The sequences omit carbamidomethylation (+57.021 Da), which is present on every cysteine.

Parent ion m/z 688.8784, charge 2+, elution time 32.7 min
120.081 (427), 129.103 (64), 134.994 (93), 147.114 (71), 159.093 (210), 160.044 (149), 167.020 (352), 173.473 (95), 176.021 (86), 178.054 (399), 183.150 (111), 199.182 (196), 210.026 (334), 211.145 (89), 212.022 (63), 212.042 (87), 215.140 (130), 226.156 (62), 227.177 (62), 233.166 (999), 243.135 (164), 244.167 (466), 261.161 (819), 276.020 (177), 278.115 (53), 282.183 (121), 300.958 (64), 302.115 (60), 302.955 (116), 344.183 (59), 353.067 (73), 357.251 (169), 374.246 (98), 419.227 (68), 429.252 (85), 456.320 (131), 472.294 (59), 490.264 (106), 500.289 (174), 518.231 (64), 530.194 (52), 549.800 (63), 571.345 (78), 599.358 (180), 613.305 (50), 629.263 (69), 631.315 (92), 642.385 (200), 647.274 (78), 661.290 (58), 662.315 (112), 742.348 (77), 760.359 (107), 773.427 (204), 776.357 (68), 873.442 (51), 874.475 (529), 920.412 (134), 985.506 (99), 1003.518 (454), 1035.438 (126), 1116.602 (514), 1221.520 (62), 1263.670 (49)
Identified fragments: 147.114 [y1 +K], 244.167 [y2 +P], 357.251 [y3 +L], 456.320 [y4 +V], 571.345 [y5 +D], 642.385 [y6 +A], 773.427 [y7 +M], 874.475 [y8 +T], 1003.518 [y9 +E], 1116.602 [y10 +L], 1263.670 [y11 +F], 261.161 [b2 +LF], 374.246 [b3 +L], 129.103 [y1-H2O], 226.156 [y2-H2O], 985.506 [y9-H2O], 549.800 [y10-H2O++], 233.166 [a2], 183.150 [int LP-CO], 211.145 [int LP], 215.140 [int LE-CO], 243.135 [int LE], 344.183 [int LET], 120.081 [immonium F]
Suggested sequence: LFLETMADVLPK
Chance of being right: 99%
PTMs: none; Mass error: +0.1 ppm; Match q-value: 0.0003; Residues the ladder does not order: none

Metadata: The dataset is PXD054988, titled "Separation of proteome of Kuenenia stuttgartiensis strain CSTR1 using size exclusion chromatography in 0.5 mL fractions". The analysed material came from Candidatus Kuenenia stuttgartensis. Conditions of this sample: run type: fraction series; strain: CSTR1; material: cell extract; extract: size exclusion fraction F3 (0.5 mL); fraction: F3. The protease here was trypsin. Mass spectrometer: Orbitrap Fusion. Fragmentation method: HCD.